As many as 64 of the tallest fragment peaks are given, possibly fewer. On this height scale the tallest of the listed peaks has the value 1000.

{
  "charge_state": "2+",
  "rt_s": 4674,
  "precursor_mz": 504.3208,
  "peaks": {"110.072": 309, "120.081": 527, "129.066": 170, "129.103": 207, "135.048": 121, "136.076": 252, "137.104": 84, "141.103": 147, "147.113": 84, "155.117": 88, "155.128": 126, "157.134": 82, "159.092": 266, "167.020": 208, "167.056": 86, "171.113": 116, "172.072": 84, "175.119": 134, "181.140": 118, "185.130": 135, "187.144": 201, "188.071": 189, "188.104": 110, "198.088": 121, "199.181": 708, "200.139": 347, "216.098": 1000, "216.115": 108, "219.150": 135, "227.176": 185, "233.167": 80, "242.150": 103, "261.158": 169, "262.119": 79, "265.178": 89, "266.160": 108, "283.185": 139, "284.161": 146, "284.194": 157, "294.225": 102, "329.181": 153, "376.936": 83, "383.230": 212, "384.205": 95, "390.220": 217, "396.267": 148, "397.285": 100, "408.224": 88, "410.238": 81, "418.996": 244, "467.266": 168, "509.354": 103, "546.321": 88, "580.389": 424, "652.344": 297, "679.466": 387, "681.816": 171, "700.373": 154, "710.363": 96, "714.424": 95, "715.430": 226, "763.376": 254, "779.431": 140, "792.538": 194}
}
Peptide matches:
1. TNIVALLQK(+8) | near certain, 99%
Modified residues: a heavy SILAC label on K9
Elemental formula: C39[13C]6H82N10[15N]2O13
Monoisotopic mass: 1006.6266 Da
Matched intensity: 23%
Bond coverage: 7 of 8
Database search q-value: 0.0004
Protein match: ATPase MORC2 (MORC2, Q9Y6X9)
Position in protein: 999-1007
Organism: Homo sapiens
Measured neutral mass: 1006.627 Da
Ion assignments: [(155.128, "y1+"), (188.104, "a2+"), (198.088, "b2-H2O+"), (216.098, "b2+"), (266.160, "y2-NH3+"), (283.185, "y2+"), (329.181, "b3+"), (396.267, "y3+"), (410.238, "b4-H2O+"), (509.354, "y4+"), (580.389, "y5+"), (792.538, "y7+")]

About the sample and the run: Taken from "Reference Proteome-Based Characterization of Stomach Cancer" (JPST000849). Species of origin: Homo sapiens. Recorded for this sample: strain: SNU-1; material: cells; health: stomach cancer; fraction: fraction 7. Protease: trypsin. Fragmentation was carried out by HCD, with Q Exactive as the instrument.